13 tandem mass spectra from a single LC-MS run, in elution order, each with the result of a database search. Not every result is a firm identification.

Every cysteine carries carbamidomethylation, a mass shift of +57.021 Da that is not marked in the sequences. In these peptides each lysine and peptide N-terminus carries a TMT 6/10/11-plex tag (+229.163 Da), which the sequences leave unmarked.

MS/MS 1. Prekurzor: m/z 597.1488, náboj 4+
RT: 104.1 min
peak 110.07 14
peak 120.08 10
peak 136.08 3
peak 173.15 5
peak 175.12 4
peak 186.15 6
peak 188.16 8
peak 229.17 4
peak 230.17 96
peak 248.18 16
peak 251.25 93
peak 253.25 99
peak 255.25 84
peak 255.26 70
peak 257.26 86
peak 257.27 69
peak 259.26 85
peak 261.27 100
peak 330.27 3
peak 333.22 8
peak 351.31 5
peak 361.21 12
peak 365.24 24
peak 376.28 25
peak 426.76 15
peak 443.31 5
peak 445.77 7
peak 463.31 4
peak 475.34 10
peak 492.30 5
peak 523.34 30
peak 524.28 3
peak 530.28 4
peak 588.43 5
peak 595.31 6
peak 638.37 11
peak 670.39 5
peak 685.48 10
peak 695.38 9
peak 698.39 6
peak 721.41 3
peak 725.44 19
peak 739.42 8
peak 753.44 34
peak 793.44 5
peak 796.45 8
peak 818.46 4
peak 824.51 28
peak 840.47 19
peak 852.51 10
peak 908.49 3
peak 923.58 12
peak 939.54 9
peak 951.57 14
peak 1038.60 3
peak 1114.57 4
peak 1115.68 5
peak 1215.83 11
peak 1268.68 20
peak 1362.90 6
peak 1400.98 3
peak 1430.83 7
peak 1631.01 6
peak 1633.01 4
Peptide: KKGTIFLAGPPLVK (70%); else something unlisted (30%)
Explained peaks: 230.17 whole tag, 376.28 y1, 1215.83 b5, 120.08 immonium F, 475.34 y2, 685.48 y4, 1362.90 b6, 588.43 y3

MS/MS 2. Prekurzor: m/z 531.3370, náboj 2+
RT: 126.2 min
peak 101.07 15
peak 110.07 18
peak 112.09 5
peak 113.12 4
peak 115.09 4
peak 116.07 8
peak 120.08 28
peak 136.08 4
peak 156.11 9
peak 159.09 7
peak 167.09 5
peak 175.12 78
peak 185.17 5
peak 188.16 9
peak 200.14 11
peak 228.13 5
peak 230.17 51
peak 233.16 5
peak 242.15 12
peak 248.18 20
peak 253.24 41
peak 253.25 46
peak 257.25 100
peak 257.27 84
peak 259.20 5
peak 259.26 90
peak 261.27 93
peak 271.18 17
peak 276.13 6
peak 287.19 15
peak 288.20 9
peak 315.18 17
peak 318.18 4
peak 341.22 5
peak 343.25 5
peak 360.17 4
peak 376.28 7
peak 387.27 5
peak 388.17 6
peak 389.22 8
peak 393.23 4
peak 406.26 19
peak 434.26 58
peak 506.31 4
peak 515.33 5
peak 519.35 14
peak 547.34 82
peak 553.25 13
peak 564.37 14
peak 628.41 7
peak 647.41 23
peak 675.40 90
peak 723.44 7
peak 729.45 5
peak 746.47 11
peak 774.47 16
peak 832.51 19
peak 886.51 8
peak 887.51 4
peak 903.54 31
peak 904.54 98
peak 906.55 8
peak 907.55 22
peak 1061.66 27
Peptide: GFLQVLR (90%)
Mods: only the fixed ones | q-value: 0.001 | Protein: Ion transport domain-containing protein (MGAL_10B009015, A0A8B6GIP7) | Protein positions: 562-568
Explained peaks: 675.40 b4, 547.34 b3, 175.12 y1, 434.26 b2, 230.17 whole tag, 120.08 immonium F, 1061.66 precursor, 647.41 a4, 406.26 a2, 271.18 y2-NH3, 774.47 b5, 101.07 immonium Q, 287.19 b1, 519.35 a3, 746.47 a5, 288.20 y2, 389.22 internal FLQ, 628.41 y5, 259.20 a1, 515.33 y4, 387.27 y3, 341.22 internal LQV, 112.09 immonium R-NH3

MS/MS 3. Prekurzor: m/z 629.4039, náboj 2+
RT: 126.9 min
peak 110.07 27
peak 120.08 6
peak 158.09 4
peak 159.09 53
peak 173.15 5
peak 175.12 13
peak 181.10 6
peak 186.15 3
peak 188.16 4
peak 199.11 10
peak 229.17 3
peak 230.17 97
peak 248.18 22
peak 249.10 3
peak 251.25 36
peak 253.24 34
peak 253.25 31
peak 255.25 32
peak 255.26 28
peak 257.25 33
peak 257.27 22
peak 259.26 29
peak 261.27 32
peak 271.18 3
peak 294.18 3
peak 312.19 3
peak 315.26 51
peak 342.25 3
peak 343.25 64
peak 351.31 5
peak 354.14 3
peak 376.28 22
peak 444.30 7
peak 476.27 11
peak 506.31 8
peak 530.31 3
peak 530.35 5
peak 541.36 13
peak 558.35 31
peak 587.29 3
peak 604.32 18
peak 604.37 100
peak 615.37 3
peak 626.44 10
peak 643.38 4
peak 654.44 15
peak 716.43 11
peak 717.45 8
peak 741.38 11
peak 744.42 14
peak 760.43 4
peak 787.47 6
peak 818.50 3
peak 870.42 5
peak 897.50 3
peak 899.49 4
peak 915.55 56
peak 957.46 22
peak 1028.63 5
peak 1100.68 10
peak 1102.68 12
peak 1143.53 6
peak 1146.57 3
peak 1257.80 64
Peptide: LPTIPMK (65%); else something unlisted (35%)
Explained peaks: 604.37 y3, 230.17 whole tag, 343.25 b1, 1257.80 precursor, 915.55 y6, 315.26 a1, 376.28 y1, 654.44 b4, 541.36 b3, 626.44 a4, 717.45 y4, 294.18 internal PTI-H2O, 312.19 internal PTI, 818.50 y5
Likely co-fragmented peptide: ITNWWSEHQGMLR, 3+, precursor 629.66. Ions: 175.12 y1, 444.30 b2, 476.27 y4, 558.35 b3, 604.32 y5, 741.38 y6, 744.42 b4, 870.42 y7, 957.46 y8, 1143.53 y9

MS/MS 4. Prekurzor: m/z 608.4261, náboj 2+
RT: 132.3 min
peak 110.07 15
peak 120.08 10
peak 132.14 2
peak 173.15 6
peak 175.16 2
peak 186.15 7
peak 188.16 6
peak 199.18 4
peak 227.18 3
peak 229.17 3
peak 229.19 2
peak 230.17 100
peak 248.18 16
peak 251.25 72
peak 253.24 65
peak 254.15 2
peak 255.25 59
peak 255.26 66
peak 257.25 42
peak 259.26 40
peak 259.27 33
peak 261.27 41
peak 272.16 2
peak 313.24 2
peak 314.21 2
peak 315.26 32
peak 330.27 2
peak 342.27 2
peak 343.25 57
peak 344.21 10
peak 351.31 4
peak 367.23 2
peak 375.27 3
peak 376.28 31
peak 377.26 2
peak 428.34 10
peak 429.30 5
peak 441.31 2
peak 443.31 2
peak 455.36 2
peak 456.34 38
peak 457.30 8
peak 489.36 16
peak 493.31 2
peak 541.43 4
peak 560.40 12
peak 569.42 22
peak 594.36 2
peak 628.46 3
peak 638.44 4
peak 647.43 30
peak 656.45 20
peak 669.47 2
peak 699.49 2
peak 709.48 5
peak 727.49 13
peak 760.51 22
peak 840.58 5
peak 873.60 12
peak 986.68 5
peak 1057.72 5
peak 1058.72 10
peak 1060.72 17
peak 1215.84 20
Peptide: LIISAIK (90%)
Mods: only the fixed ones | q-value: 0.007
Explained peaks: 230.17 whole tag, 343.25 b1, 456.34 b2, 315.26 a1, 376.28 y1, 647.43 y4, 760.51 y5, 569.42 b3, 656.45 b4, 1215.84 precursor, 489.36 y2, 727.49 b5, 873.60 y6, 560.40 y3, 428.34 a2, 840.58 b6, 709.48 b5-H2O, 541.43 a3, 638.44 b4-H2O, 628.46 a4, 699.49 a5, 254.15 internal ISA-H2O, 272.16 internal ISA, 314.21 internal IIS

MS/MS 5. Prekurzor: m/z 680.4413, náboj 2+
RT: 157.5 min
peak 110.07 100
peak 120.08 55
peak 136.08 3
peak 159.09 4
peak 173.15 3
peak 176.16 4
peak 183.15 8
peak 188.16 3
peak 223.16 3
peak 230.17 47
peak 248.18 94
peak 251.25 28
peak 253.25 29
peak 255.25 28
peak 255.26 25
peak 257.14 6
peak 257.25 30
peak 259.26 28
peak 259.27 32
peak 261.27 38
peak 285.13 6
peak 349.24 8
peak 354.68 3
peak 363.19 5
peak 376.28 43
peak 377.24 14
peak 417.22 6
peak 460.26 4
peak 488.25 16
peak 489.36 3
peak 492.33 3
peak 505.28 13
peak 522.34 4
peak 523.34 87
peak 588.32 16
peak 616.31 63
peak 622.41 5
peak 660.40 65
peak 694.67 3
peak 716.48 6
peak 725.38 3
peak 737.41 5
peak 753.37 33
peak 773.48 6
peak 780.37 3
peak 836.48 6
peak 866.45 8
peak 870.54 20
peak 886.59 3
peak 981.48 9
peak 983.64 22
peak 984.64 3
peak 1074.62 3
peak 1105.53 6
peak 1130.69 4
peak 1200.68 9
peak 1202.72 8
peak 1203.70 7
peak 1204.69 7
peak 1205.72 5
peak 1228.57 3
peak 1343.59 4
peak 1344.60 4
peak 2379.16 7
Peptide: FPGLGGLLK (60%); else something unlisted (40%)
Explained peaks: 120.08 immonium F, 230.17 whole tag, 376.28 y1, 983.64 y8, 377.24 b1, 349.24 a1, 716.48 y5, 489.36 y2, 886.59 y7, 492.33 y8++

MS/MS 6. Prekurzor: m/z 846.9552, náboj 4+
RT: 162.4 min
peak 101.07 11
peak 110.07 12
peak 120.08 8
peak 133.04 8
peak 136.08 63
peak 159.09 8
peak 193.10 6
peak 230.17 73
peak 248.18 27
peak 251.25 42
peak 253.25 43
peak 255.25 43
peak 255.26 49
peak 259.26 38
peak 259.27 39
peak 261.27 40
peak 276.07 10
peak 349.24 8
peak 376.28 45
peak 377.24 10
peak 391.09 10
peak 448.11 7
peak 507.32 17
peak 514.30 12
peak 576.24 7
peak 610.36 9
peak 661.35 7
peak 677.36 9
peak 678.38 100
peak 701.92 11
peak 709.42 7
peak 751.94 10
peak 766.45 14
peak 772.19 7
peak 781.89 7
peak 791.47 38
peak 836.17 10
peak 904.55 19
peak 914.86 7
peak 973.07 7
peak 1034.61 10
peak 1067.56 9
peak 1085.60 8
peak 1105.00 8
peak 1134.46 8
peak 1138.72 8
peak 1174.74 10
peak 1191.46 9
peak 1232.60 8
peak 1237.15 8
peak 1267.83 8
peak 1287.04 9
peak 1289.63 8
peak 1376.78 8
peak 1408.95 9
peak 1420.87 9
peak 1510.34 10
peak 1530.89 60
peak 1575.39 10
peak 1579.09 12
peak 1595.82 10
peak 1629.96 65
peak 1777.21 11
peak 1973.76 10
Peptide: FHYKPSIAQVICDDGYQLIGNMK (99%)
Mods: only the fixed ones | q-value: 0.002
Explained peaks: 678.38 y4, 230.17 whole tag, 1629.96 b10, 136.08 immonium Y, 1530.89 b9, 376.28 y1, 791.47 y5, 904.55 y6, 507.32 y2, 514.30 b2, 110.07 immonium H, 701.92 b8++, 101.07 immonium Q, 377.24 b1, 391.09 internal CDD, 276.07 internal CD, 677.36 b3, 349.24 a1, 133.04 immonium C(cam), 120.08 immonium F, 448.11 internal CDDG, 661.35 y4-NH3

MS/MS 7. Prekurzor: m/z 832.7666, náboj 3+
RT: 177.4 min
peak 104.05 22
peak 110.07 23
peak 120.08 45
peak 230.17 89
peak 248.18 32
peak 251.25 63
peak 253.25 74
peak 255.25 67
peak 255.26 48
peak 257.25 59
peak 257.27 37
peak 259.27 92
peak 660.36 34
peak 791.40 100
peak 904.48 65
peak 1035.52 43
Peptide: MIEGMLMQMAQSGQIQNK (60%); else something unlisted (40%)
Explained peaks: 791.40 b5, 230.17 whole tag, 904.48 b6, 1035.52 b7, 660.36 b4, 104.05 immonium M

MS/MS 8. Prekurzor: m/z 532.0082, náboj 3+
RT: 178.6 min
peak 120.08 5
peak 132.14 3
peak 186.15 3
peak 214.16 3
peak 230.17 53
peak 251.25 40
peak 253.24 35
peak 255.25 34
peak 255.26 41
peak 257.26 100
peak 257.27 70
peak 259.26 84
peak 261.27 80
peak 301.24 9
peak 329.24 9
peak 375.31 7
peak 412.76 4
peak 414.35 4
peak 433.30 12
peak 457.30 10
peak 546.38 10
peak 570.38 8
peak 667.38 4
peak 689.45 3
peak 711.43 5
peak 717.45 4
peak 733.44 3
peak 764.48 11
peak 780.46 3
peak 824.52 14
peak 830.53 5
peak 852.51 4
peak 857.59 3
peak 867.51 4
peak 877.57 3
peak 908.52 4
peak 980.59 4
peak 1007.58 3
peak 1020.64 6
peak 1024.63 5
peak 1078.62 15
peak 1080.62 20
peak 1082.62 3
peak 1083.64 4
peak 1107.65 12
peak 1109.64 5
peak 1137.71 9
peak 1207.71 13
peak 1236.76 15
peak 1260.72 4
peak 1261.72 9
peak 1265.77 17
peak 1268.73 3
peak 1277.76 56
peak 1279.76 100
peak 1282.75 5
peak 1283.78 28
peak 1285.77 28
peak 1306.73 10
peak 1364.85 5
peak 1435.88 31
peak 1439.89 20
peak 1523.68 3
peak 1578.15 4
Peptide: not identified

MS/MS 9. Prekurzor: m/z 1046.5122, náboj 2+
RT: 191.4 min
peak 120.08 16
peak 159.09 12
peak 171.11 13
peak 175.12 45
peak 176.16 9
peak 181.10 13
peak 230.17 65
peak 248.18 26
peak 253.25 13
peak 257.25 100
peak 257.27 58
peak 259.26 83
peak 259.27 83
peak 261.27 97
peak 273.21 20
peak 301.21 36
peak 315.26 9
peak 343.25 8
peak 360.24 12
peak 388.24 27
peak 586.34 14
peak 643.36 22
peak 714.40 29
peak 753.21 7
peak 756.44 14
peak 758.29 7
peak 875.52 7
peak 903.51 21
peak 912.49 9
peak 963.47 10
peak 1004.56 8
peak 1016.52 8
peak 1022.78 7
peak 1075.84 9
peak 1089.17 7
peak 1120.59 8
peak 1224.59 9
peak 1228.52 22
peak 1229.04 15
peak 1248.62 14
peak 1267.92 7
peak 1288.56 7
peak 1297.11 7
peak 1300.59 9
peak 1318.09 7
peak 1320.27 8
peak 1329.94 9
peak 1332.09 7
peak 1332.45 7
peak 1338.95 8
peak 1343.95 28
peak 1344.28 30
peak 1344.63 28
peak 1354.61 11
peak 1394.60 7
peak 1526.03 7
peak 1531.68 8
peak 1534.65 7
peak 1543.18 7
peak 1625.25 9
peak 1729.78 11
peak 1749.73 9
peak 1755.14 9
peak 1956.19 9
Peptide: no peptide assigned

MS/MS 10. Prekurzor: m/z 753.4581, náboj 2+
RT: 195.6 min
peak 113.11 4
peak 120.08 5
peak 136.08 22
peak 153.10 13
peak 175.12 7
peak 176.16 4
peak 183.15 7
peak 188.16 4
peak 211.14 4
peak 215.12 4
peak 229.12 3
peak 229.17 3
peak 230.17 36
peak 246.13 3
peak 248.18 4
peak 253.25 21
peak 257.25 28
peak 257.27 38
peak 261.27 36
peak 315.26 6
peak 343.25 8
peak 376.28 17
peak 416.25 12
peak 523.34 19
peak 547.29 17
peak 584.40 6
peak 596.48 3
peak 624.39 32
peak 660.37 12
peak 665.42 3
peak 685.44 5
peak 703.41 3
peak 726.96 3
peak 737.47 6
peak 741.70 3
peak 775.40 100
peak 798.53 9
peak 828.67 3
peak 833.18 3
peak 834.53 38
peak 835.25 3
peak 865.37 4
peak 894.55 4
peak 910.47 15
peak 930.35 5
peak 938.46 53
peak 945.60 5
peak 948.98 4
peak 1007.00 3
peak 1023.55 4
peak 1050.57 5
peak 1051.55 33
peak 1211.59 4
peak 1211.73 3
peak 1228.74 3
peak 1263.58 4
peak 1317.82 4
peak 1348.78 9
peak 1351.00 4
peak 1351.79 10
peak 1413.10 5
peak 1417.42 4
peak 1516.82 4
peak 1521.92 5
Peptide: LLQTLFLCLR (80%); else something unlisted (20%)
Explained peaks: 230.17 whole tag, 798.53 b5, 343.25 b1, 175.12 y1, 315.26 a1, 584.40 b3, 1050.57 y8, 685.44 b4, 945.60 b6, 120.08 immonium F

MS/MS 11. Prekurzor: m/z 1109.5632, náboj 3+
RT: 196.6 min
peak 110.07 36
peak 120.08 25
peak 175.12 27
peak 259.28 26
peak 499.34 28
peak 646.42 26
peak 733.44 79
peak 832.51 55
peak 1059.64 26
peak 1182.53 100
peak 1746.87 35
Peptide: GVLFSVVGAFTPGCTTAHLPEYLENFDR (90%)
Mods: only the fixed ones | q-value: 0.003 | Protein: Peroxiredoxin-5, mitochondrial (MGAL_10B029447, A0A8B6E4T6) | Protein positions: 60-87
Explained peaks: 1182.53 y9, 733.44 b5, 832.51 b6, 110.07 immonium H, 499.34 b3, 175.12 y1, 1059.64 b9, 646.42 b4, 120.08 immonium F

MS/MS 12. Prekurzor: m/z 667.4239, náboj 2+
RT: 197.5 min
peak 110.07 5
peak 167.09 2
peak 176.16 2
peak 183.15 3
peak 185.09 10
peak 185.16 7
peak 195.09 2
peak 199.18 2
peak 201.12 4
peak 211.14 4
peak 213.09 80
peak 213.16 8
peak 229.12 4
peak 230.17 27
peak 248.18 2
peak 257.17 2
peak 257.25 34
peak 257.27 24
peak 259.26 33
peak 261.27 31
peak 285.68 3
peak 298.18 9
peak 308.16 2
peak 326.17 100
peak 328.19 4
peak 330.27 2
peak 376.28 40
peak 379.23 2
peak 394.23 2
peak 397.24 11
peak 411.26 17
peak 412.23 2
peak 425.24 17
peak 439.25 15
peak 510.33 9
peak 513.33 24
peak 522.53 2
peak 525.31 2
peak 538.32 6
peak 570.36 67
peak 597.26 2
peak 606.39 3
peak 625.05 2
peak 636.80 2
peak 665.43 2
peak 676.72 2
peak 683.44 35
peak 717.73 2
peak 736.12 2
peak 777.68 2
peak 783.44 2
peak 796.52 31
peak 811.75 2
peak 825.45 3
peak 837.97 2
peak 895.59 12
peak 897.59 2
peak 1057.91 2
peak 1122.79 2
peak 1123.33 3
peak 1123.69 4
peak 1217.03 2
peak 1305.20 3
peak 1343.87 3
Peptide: NPPIGIHK (30%); else something unlisted (70%)
Explained peaks: 376.28 y1, 683.44 y4, 796.52 y5, 230.17 whole tag, 513.33 y2, 538.32 b3, 110.07 immonium H, 665.43 y4-H2O

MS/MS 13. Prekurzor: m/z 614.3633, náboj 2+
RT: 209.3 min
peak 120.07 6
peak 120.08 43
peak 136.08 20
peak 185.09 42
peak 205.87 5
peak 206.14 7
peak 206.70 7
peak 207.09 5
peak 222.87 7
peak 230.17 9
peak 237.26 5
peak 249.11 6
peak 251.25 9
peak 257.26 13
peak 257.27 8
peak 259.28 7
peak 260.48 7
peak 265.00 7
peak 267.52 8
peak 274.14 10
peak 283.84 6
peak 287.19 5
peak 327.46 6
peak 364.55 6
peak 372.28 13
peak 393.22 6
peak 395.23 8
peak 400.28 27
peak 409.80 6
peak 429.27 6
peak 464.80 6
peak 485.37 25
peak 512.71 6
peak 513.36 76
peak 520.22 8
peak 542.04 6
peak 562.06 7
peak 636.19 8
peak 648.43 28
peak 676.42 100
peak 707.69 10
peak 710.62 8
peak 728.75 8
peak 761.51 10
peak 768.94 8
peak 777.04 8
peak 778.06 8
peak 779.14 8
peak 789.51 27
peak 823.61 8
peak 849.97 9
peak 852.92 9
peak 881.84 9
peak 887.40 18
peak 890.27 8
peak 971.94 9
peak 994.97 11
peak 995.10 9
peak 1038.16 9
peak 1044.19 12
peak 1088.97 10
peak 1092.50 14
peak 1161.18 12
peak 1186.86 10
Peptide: GLLYLFATT (70%); else something unlisted (30%)
Explained peaks: 676.42 b4, 513.36 b3, 120.08 immonium F, 648.43 a4, 400.28 b2, 789.51 b5, 485.37 a3, 136.08 immonium Y, 372.28 a2, 274.14 y3-H2O, 761.51 a5, 230.17 whole tag, 120.07 y1, 287.19 b1

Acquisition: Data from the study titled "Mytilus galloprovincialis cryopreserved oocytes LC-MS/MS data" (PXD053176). This one is from Mytilus galloprovincialis. Sample conditions: material: oocytes; multiplexed conditions: seawater control, DMSO 1.5 M, ethylene glycol 1.5 M, each cryoprotectant with flash freezing or monitored slow freezing; fraction: 8. For digestion, trypsin was used. These spectra were measured on LTQ Orbitrap Elite.